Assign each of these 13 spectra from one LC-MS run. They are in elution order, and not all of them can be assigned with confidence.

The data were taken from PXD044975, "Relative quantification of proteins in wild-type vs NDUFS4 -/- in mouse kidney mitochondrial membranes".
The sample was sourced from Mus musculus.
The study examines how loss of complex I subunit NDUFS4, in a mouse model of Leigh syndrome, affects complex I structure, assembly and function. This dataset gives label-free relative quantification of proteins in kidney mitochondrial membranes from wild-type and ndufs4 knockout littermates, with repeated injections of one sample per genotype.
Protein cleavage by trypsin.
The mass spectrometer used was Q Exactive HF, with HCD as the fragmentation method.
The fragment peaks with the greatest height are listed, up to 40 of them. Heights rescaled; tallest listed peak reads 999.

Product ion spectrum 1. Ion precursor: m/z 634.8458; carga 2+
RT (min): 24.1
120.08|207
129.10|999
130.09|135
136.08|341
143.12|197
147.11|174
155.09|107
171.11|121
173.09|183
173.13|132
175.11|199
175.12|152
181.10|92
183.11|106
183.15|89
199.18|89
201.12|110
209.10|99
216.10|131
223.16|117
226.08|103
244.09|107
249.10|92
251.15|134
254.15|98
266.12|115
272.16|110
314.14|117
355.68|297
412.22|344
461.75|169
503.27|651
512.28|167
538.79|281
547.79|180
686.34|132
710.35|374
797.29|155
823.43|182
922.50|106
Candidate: KVETDHIVTAVG
Confidence: favoured
Observed mass: 1267.677 Da
Interpreted peaks:
120.08|207 <?>
129.10|999 <?>
130.09|135 <?>
136.08|341 <?>
143.12|197 <?>
147.11|174 <?>
155.09|107 <?>
171.11|121 <?>
173.09|183 <?>
173.13|132 <?>
175.11|199 <y2>
175.12|152 <?>
181.10|92 <?>
183.11|106 <?>
183.15|89 <?>
199.18|89 <?>
201.12|110 <?>
209.10|99 <?>
216.10|131 <?>
223.16|117 <?>
226.08|103 <?>
244.09|107 <?>
249.10|92 <?>
251.15|134 <?>
254.15|98 <internal-VTA-H2O>
266.12|115 <?>
272.16|110 <internal-VTA>
314.14|117 <?>
355.68|297 <b6^2>
412.22|344 <b7^2>
461.75|169 <b8^2>
503.27|651 <b9-H2O^2>
512.28|167 <b9^2>
538.79|281 <b10-H2O^2>
547.79|180 <b10^2>
686.34|132 <?>
710.35|374 <b6>
797.29|155 <?>
823.43|182 <b7>
922.50|106 <b8>

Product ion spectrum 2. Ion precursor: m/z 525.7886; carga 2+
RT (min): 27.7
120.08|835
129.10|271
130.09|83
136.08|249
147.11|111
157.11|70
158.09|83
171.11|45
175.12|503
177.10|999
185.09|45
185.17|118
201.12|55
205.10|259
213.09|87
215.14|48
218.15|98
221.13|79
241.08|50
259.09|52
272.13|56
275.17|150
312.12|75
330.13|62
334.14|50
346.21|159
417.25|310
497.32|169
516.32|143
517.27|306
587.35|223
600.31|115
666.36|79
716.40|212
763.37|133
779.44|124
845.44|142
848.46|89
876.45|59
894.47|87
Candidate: RDLSQYIR
Confidence: secure
Error: +0.8 ppm
Intensity explained: 28%
Observed mass: 1049.563 Da
Interpreted peaks:
120.08|835 <?>
129.10|271 <?>
130.09|83 <?>
136.08|249 <Imm-Y>
147.11|111 <?>
157.11|70 <y1-H2O>
158.09|83 <y1-NH3>
171.11|45 <?>
175.12|503 <y1>
177.10|999 <?>
185.09|45 <?>
185.17|118 <?>
201.12|55 <?>
205.10|259 <?>
213.09|87 <?>
215.14|48 <?>
218.15|98 <?>
221.13|79 <?>
241.08|50 <?>
259.09|52 <?>
272.13|56 <b2>
275.17|150 <?>
312.12|75 <?>
330.13|62 <?>
334.14|50 <?>
346.21|159 <?>
417.25|310 <?>
497.32|169 <?>
516.32|143 <?>
517.27|306 <precursor-NH3^2>
587.35|223 <?>
600.31|115 <b5>
666.36|79 <y5>
716.40|212 <?>
763.37|133 <b6>
779.44|124 <y6>
845.44|142 <?>
848.46|89 <a7>
876.45|59 <b7>
894.47|87 <y7>

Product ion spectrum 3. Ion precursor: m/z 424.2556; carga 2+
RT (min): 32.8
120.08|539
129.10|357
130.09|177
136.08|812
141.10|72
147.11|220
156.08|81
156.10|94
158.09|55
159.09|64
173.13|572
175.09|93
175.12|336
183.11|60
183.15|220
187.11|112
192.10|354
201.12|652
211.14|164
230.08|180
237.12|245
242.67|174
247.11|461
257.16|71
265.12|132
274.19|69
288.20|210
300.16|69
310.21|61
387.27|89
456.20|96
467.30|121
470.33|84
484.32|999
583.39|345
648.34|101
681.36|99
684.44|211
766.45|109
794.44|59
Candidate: YTVPLVR
Confidence: secure
Error: +0.4 ppm
Intensity explained: 65%
Observed mass: 846.497 Da
Interpreted peaks:
120.08|539 <?>
129.10|357 <?>
130.09|177 <?>
136.08|812 <Imm-Y>
141.10|72 <?>
147.11|220 <?>
156.08|81 <?>
156.10|94 <?>
158.09|55 <y1-NH3>
159.09|64 <?>
173.13|572 <internal-TV-CO>
175.09|93 <?>
175.12|336 <y1>
183.11|60 <internal-TV-H2O>
183.15|220 <internal-PL-CO>
187.11|112 <?>
192.10|354 <?>
201.12|652 <internal-TV>
211.14|164 <internal-PL>
230.08|180 <?>
237.12|245 <a2>
242.67|174 <y4^2>
247.11|461 <b2-H2O>
257.16|71 <y2-NH3>
265.12|132 <b2>
274.19|69 <y2>
288.20|210 <?>
300.16|69 <?>
310.21|61 <internal-VPL>
387.27|89 <y3>
456.20|96 <?>
467.30|121 <y4-NH3>
470.33|84 <?>
484.32|999 <y4>
583.39|345 <y5>
648.34|101 <?>
681.36|99 <?>
684.44|211 <y6>
766.45|109 <?>
794.44|59 <?>

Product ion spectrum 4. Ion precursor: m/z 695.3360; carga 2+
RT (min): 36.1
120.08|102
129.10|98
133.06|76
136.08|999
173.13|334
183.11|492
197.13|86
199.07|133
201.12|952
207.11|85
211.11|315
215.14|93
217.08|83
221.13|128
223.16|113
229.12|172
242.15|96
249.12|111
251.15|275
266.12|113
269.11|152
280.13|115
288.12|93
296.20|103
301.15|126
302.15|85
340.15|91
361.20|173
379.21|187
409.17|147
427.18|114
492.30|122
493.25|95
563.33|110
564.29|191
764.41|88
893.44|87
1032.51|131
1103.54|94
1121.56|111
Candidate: EVESIGAHLNAYS
Confidence: favoured
Observed mass: 1388.657 Da
Interpreted peaks:
120.08|102 <?>
129.10|98 <?>
133.06|76 <?>
136.08|999 <Imm-Y>
173.13|334 <?>
183.11|492 <?>
197.13|86 <?>
199.07|133 <internal-ES-H2O>
201.12|952 <a2>
207.11|85 <?>
211.11|315 <b2-H2O>
215.14|93 <?>
217.08|83 <internal-ES>
221.13|128 <?>
223.16|113 <internal-HL-CO>
229.12|172 <b2>
242.15|96 <internal-IGA>
249.12|111 <?>
251.15|275 <internal-HL>
266.12|113 <internal-GAH>
269.11|152 <y2>
280.13|115 <?>
288.12|93 <?>
296.20|103 <?>
301.15|126 <?>
302.15|85 <?>
340.15|91 <y3>
361.20|173 <?>
379.21|187 <internal-IGAH>
409.17|147 <?>
427.18|114 <b4-H2O>
492.30|122 <?>
493.25|95 <?>
563.33|110 <?>
564.29|191 <?>
764.41|88 <?>
893.44|87 <?>
1032.51|131 <y10>
1103.54|94 <b11-H2O>
1121.56|111 <b11>

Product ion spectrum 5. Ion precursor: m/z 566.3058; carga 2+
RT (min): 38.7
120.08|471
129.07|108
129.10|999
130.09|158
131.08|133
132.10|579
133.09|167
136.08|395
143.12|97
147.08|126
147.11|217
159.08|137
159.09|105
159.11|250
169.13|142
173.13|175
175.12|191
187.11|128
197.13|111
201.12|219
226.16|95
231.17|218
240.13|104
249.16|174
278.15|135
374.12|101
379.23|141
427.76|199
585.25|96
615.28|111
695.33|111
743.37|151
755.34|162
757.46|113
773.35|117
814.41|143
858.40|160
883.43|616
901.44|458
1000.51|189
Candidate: KPPTFGDASVI
Confidence: secure
Error: -0.1 ppm
Intensity explained: 36%
Observed mass: 1130.597 Da
Interpreted peaks:
120.08|471 <Imm-F>
129.07|108 <?>
129.10|999 <?>
130.09|158 <?>
131.08|133 <?>
132.10|579 <y1>
133.09|167 <?>
136.08|395 <?>
143.12|97 <?>
147.08|126 <?>
147.11|217 <?>
159.08|137 <?>
159.09|105 <?>
159.11|250 <?>
169.13|142 <?>
173.13|175 <?>
175.12|191 <?>
187.11|128 <?>
197.13|111 <?>
201.12|219 <?>
226.16|95 <b2>
231.17|218 <y2>
240.13|104 <?>
249.16|174 <?>
278.15|135 <?>
374.12|101 <?>
379.23|141 <?>
427.76|199 <?>
585.25|96 <?>
615.28|111 <internal-PPTFGD>
695.33|111 <?>
743.37|151 <b7>
755.34|162 <?>
757.46|113 <?>
773.35|117 <?>
814.41|143 <b8>
858.40|160 <?>
883.43|616 <b9-H2O>
901.44|458 <b9>
1000.51|189 <b10>

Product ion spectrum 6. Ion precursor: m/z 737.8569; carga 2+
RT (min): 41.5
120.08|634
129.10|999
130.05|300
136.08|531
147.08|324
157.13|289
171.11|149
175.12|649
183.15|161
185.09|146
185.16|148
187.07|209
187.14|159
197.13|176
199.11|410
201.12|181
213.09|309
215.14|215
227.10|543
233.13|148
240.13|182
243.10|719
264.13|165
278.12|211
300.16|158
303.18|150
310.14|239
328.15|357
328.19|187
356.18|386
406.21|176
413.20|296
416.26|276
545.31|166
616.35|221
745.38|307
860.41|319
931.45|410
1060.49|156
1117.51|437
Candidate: ALPETIEDAEKMQ
Confidence: outside chance
Observed mass: 1473.699 Da
Interpreted peaks:
120.08|634 <?>
129.10|999 <?>
130.05|300 <y1-NH3>
136.08|531 <?>
147.08|324 <y1>
157.13|289 <a2>
171.11|149 <?>
175.12|649 <?>
183.15|161 <?>
185.09|146 <?>
185.16|148 <?>
187.07|209 <?>
187.14|159 <?>
197.13|176 <?>
199.11|410 <?>
201.12|181 <?>
213.09|309 <?>
215.14|215 <?>
227.10|543 <?>
233.13|148 <?>
240.13|182 <?>
243.10|719 <?>
264.13|165 <?>
278.12|211 <y2>
300.16|158 <?>
303.18|150 <?>
310.14|239 <?>
328.15|357 <?>
328.19|187 <?>
356.18|386 <?>
406.21|176 <y3>
413.20|296 <?>
416.26|276 <?>
545.31|166 <?>
616.35|221 <?>
745.38|307 <?>
860.41|319 <?>
931.45|410 <?>
1060.49|156 <?>
1117.51|437 <?>

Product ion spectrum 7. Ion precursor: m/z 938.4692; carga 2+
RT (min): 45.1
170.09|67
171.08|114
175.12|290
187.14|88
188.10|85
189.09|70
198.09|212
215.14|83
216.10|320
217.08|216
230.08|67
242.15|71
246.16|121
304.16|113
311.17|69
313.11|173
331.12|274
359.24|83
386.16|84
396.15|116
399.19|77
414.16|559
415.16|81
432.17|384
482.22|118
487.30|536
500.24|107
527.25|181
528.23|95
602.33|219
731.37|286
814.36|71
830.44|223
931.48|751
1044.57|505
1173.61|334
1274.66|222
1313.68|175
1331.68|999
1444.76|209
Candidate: TDNTLGTEITVEDQLAR
Confidence: secure
Error: +0.9 ppm
Intensity explained: 89%
Observed mass: 1874.924 Da
Interpreted peaks:
170.09|67 <?>
171.08|114 <?>
175.12|290 <y1>
187.14|88 <internal-TL-CO>
188.10|85 <internal-NT-CO>
189.09|70 <a2>
198.09|212 <internal-NT-H2O>
215.14|83 <internal-TL>
216.10|320 <internal-NT>
217.08|216 <b2>
230.08|67 <internal-DN>
242.15|71 <internal-QL>
246.16|121 <y2>
304.16|113 <?>
311.17|69 <?>
313.11|173 <b3-H2O>
331.12|274 <b3>
359.24|83 <y3>
386.16|84 <?>
396.15|116 <?>
399.19|77 <?>
414.16|559 <b4-H2O>
415.16|81 <?>
432.17|384 <b4>
482.22|118 <?>
487.30|536 <y4>
500.24|107 <?>
527.25|181 <b5-H2O>
528.23|95 <b5-NH3>
602.33|219 <y5>
731.37|286 <y6>
814.36|71 <b8-H2O>
830.44|223 <y7>
931.48|751 <y8>
1044.57|505 <y9>
1173.61|334 <y10>
1274.66|222 <y11>
1313.68|175 <y12-H2O>
1331.68|999 <y12>
1444.76|209 <y13>

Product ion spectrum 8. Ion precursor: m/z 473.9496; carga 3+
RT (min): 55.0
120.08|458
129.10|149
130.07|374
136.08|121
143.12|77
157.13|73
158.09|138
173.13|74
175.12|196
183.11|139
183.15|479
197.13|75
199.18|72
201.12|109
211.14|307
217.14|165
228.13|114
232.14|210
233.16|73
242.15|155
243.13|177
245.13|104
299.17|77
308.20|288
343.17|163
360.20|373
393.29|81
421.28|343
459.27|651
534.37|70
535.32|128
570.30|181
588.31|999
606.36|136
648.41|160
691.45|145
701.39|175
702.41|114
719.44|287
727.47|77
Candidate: LPPILNALEVQGR
Confidence: secure
Error: +1.7 ppm
Intensity explained: 71%
Observed mass: 1418.827 Da
Interpreted peaks:
120.08|458 <?>
129.10|149 <?>
130.07|374 <?>
136.08|121 <?>
143.12|77 <?>
157.13|73 <?>
158.09|138 <y1-NH3>
173.13|74 <?>
175.12|196 <y1>
183.11|139 <?>
183.15|479 <a2>
197.13|75 <?>
199.18|72 <?>
201.12|109 <?>
211.14|307 <b2>
217.14|165 <?>
228.13|114 <internal-LN>
232.14|210 <y2>
233.16|73 <?>
242.15|155 <?>
243.13|177 <internal-LE>
245.13|104 <?>
299.17|77 <internal-LNA>
308.20|288 <b3>
343.17|163 <y3-NH3>
360.20|373 <y3>
393.29|81 <a4>
421.28|343 <b4>
459.27|651 <y4>
534.37|70 <b5>
535.32|128 <internal-PPILN>
570.30|181 <y5-H2O>
588.31|999 <y5>
606.36|136 <internal-PPILNA>
648.41|160 <b6>
691.45|145 <a7>
701.39|175 <y6>
702.41|114 <?>
719.44|287 <b7>
727.47|77 <?>

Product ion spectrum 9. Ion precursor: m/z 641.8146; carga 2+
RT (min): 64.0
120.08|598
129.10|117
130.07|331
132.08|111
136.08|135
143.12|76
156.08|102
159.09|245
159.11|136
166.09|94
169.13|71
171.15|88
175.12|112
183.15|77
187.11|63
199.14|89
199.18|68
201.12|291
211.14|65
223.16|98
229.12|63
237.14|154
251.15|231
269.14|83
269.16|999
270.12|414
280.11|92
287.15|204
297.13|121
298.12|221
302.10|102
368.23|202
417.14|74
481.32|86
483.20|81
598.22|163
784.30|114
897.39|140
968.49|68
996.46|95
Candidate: QWADDWLVHL
Confidence: probable
Error: +0.3 ppm
Intensity explained: 49%
Observed mass: 1281.615 Da
Interpreted peaks:
120.08|598 <?>
129.10|117 <?>
130.07|331 <?>
132.08|111 <?>
136.08|135 <?>
143.12|76 <?>
156.08|102 <?>
159.09|245 <Imm-W>
159.11|136 <?>
166.09|94 <?>
169.13|71 <?>
171.15|88 <?>
175.12|112 <?>
183.15|77 <?>
187.11|63 <?>
199.14|89 <?>
199.18|68 <?>
201.12|291 <?>
211.14|65 <?>
223.16|98 <?>
229.12|63 <?>
237.14|154 <internal-VH>
251.15|231 <y2-H2O>
269.14|83 <?>
269.16|999 <y2>
270.12|414 <?>
280.11|92 <?>
287.15|204 <a2>
297.13|121 <b2-H2O>
298.12|221 <b2-NH3>
302.10|102 <internal-ADD>
368.23|202 <y3>
417.14|74 <internal-DDW>
481.32|86 <y4>
483.20|81 <b4-H2O>
598.22|163 <b5-H2O>
784.30|114 <b6-H2O>
897.39|140 <b7-H2O>
968.49|68 <y8>
996.46|95 <b8-H2O>

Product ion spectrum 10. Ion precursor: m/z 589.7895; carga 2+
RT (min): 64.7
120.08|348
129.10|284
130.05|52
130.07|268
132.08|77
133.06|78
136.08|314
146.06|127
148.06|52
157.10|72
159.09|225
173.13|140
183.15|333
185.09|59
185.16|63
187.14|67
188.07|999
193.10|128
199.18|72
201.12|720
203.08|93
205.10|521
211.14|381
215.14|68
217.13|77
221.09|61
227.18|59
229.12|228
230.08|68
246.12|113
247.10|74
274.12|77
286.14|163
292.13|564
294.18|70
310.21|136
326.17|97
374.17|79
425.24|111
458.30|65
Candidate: DLGYEPLVSW
Confidence: favoured
Observed mass: 1177.564 Da
Interpreted peaks:
120.08|348 <?>
129.10|284 <?>
130.05|52 <?>
130.07|268 <?>
132.08|77 <?>
133.06|78 <?>
136.08|314 <Imm-Y>
146.06|127 <?>
148.06|52 <?>
157.10|72 <?>
159.09|225 <Imm-W>
173.13|140 <?>
183.15|333 <?>
185.09|59 <?>
185.16|63 <?>
187.14|67 <?>
188.07|999 <?>
193.10|128 <?>
199.18|72 <?>
201.12|720 <a2>
203.08|93 <?>
205.10|521 <y1>
211.14|381 <?>
215.14|68 <?>
217.13|77 <?>
221.09|61 <?>
227.18|59 <?>
229.12|228 <b2>
230.08|68 <?>
246.12|113 <?>
247.10|74 <?>
274.12|77 <y2-H2O>
286.14|163 <b3>
292.13|564 <y2>
294.18|70 <?>
310.21|136 <internal-PLV>
326.17|97 <?>
374.17|79 <?>
425.24|111 <?>
458.30|65 <?>

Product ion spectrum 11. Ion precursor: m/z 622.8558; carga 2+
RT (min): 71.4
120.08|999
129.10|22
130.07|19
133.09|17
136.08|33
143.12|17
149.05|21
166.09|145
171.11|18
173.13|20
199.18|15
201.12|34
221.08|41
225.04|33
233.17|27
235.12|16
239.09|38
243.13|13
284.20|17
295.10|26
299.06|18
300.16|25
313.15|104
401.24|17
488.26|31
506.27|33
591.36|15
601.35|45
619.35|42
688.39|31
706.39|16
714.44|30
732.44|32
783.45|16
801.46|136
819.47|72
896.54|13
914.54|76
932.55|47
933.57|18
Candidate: LGPHTILSLFF
Confidence: secure
Error: +0.4 ppm
Intensity explained: 81%
Observed mass: 1243.697 Da
Interpreted peaks:
120.08|999 <Imm-F>
129.10|22 <?>
130.07|19 <?>
133.09|17 <?>
136.08|33 <?>
143.12|17 <a2>
149.05|21 <?>
166.09|145 <y1>
171.11|18 <b2>
173.13|20 <internal-LS-CO>
199.18|15 <?>
201.12|34 <internal-LS>
221.08|41 <?>
225.04|33 <?>
233.17|27 <?>
235.12|16 <internal-PH>
239.09|38 <?>
243.13|13 <?>
284.20|17 <?>
295.10|26 <?>
299.06|18 <?>
300.16|25 <?>
313.15|104 <y2>
401.24|17 <b8-H2O^2>
488.26|31 <b5-H2O>
506.27|33 <b5>
591.36|15 <a6>
601.35|45 <b6-H2O>
619.35|42 <b6>
688.39|31 <?>
706.39|16 <?>
714.44|30 <b7-H2O>
732.44|32 <b7>
783.45|16 <?>
801.46|136 <b8-H2O>
819.47|72 <b8>
896.54|13 <?>
914.54|76 <b9-H2O>
932.55|47 <b9>
933.57|18 <?>

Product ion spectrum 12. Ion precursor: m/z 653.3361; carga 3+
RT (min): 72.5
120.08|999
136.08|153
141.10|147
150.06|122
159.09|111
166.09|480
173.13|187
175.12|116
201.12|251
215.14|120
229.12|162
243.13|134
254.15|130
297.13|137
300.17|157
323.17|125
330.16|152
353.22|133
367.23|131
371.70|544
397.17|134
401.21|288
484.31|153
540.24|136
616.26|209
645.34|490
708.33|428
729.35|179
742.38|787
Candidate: TDILATVLEEMPPFPER
Confidence: probable
Error: -0.1 ppm
Intensity explained: 60%
Observed mass: 1956.986 Da
Interpreted peaks:
120.08|999 <Imm-F>
136.08|153 <?>
141.10|147 <?>
150.06|122 <?>
159.09|111 <?>
166.09|480 <?>
173.13|187 <internal-TV-CO>
175.12|116 <y1>
201.12|251 <internal-TV>
215.14|120 <internal-LE-CO>
229.12|162 <internal-DI>
243.13|134 <internal-LE>
254.15|130 <?>
297.13|137 <?>
300.17|157 <?>
323.17|125 <y5^2>
330.16|152 <b3>
353.22|133 <?>
367.23|131 <?>
371.70|544 <y6^2>
397.17|134 <?>
401.21|288 <y3>
484.31|153 <?>
540.24|136 <?>
616.26|209 <?>
645.34|490 <y5>
708.33|428 <?>
729.35|179 <?>
742.38|787 <y6>

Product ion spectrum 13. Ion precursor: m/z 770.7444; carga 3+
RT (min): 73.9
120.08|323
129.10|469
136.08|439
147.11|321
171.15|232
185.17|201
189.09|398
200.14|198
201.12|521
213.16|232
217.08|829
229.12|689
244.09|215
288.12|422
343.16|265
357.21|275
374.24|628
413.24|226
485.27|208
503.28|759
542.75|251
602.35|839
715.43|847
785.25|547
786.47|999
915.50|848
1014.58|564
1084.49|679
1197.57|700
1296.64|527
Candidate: TDAASVVHSTDLVVEAIVENLK
Confidence: secure
Error: -0.0 ppm
Intensity explained: 88%
Observed mass: 2309.211 Da
Interpreted peaks:
120.08|323 <?>
129.10|469 <y1-H2O>
136.08|439 <?>
147.11|321 <y1>
171.15|232 <?>
185.17|201 <internal-LV-CO>
189.09|398 <a2>
200.14|198 <?>
201.12|521 <internal-DL-CO>
213.16|232 <internal-LV>
217.08|829 <b2>
229.12|689 <internal-DL>
244.09|215 <internal-EN>
288.12|422 <b3>
343.16|265 <internal-VEN>
357.21|275 <y3-NH3>
374.24|628 <y3>
413.24|226 <internal-VEAI>
485.27|208 <y4-H2O>
503.28|759 <y4>
542.75|251 <b11^2>
602.35|839 <y5>
715.43|847 <y6>
785.25|547 <?>
786.47|999 <y7>
915.50|848 <y8>
1014.58|564 <y9>
1084.49|679 <b11>
1197.57|700 <b12>
1296.64|527 <b13>